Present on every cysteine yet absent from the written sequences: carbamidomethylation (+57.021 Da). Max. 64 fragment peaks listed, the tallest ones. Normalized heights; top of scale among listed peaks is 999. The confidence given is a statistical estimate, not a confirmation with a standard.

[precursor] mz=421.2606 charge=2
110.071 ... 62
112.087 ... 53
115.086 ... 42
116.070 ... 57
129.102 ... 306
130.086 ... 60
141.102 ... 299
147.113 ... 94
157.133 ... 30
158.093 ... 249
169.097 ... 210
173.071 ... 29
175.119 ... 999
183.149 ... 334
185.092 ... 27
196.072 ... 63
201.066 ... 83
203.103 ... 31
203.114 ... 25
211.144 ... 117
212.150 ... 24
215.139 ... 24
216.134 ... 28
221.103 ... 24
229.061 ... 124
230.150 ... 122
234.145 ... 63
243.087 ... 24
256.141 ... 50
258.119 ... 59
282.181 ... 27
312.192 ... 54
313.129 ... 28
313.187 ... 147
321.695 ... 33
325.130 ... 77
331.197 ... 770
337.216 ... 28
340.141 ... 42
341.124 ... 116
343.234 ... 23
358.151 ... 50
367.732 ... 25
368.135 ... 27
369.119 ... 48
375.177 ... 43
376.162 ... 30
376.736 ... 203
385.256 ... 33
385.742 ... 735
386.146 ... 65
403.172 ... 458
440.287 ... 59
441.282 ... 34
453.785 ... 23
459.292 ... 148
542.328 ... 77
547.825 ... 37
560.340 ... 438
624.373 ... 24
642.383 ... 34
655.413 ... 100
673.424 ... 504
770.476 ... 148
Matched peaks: 147.113 [y1 +K] | 234.145 [y2 +S] | 331.197 [y3 +P] | 459.292 [y4 +K] | 230.150 [y4 2+] | 560.340 [y5 +T] | 673.424 [y6 +L] | 337.216 [y6 2+] | 770.476 [y7 +P] | 385.742 [y7 2+] | 169.097 [b2 +AP] | 282.181 [b3 +L] | 129.102 [y1-H2O] | 130.086 [y1-NH3] | 216.134 [y2-H2O] | 313.187 [y3-H2O] | 441.282 [y4-H2O] | 542.328 [y5-H2O] | 655.413 [y6-H2O] | 376.736 [y7-H2O 2+] | 141.102 [a2] | 183.149 [PL-CO internal] | 185.092 [PS internal] | 211.144 [PL internal] | 215.139 [LT internal] | 312.192 [PLT internal] | 343.234 [LTK internal] | 440.287 [PLTK internal] | 624.373 [PLTKPS internal] | 212.150 [PL internal M+1]
Ranking:
1) APLTKPSK - high
Modifications: none
Formula: C38H68N10O11
Monoisotopic mass: 840.5069 Da
Error: -0.3 ppm
Intensity explained: 62%
From protein: Cell cycle exit and neuronal differentiation protein 1 (CEND1, Q8N111)
Location: 34-41
Protein's organism: Homo sapiens
Observed mass: 840.507 Da

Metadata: Species: Homo sapiens. Protease for the digest: trypsin. Precursors were fragmented using HCD.